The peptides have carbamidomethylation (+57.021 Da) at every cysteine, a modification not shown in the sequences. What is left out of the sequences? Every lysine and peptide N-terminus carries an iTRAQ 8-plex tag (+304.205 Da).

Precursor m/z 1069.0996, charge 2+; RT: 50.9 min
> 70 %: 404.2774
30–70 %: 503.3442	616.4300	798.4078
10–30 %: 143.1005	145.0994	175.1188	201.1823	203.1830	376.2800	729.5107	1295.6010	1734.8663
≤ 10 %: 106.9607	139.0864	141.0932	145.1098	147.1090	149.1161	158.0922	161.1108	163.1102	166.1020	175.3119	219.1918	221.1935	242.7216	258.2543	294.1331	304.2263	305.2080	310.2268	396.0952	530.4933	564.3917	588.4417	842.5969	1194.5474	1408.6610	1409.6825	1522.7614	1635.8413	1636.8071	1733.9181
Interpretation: VVLLLTHSGDFFTIDR
Match confidence: secure, 99%
Modifications: only the fixed ones
Precursor mass error: -1.8 ppm
Backbone bonds with an ion: 8 of 15
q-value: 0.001
Source protein: MvdD-like pre-ATP grasp domain-containing protein (MAE_24100, B0JH80)
Taxon: Microcystis aeruginosa
Order not shown by the fragments: H7-D10, F11-D15
Annotation: b1 at 404.2774, b2 at 503.3442, b3 at 616.4300, y6 at 798.4078, y1 at 175.1188, a1 at 376.2800, b4 at 729.5107, y11 at 1295.6010, y15 at 1733.9181, b5 at 842.5969, y12 at 1408.6610, y10 at 1194.5474, y1-NH3 at 158.0922, a3 at 588.4417

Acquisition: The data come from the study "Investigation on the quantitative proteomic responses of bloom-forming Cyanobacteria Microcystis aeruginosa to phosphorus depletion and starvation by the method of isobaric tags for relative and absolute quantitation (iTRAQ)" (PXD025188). Sample from Microcystis aeruginosa. Conditions of this sample: strain: FACHB-905; material: cells; medium: BG-11 with varied phosphorus; time: 7 days; mixed conditions: phosphorus 5.4 mg/L (2 replicates), 0.054 mg/L (3 replicates), 0 mg/L (3 replicates); fraction: SCX fraction 10. Protease: trypsin. Fragmentation was carried out by HCD, with Q Exactive HF as the instrument.